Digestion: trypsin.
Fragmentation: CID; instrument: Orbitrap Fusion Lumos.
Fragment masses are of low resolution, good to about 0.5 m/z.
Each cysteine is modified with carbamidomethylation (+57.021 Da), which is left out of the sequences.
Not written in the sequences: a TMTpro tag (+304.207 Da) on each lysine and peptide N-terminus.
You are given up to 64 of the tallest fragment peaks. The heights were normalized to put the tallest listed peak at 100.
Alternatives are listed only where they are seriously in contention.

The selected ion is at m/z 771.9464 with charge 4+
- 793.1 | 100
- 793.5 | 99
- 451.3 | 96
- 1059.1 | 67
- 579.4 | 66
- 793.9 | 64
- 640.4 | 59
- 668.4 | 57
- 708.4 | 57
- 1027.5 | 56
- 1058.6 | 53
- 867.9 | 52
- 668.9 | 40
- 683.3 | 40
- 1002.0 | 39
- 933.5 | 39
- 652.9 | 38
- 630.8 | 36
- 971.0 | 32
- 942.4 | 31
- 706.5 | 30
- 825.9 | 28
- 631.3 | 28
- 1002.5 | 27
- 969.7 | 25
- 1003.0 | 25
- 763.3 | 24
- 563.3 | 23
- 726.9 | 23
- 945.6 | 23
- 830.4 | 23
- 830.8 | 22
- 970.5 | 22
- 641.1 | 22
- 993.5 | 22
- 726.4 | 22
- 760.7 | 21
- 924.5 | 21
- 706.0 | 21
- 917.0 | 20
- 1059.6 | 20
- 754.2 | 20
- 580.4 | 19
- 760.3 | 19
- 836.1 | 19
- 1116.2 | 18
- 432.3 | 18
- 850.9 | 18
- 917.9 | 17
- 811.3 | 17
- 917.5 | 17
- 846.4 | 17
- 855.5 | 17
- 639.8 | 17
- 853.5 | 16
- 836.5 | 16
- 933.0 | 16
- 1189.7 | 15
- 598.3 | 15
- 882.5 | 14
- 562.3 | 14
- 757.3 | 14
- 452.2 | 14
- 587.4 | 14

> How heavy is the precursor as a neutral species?
That works out to 3083.756 Da: (m/z − 1.00728) × 4.

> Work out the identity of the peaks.
451.3 = y1 | 1059.1 = b15++ | 579.4 = y2 | 640.4 = b6++ | 708.4 = y3 | 668.9 = b7++ | 1002.0 = b14++ | 969.7 = y5 | 945.6 = b13++ | 917.0 = b12++ | 580.4 = y2 isotope | 855.5 = y4 | 1189.7 = b17++ | 452.2 = y1 isotope

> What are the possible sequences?
1. AVCVLKGDGPVQGIINFEQK [99%]

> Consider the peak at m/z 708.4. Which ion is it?
It is y3 at m/z 708.4: the last 3 residues (EQK), charge 1+.

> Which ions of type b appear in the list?
b6, b7, b12, b13, b14, b15 and b17.

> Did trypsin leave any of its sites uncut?
The number of missed sites is 1: after K6.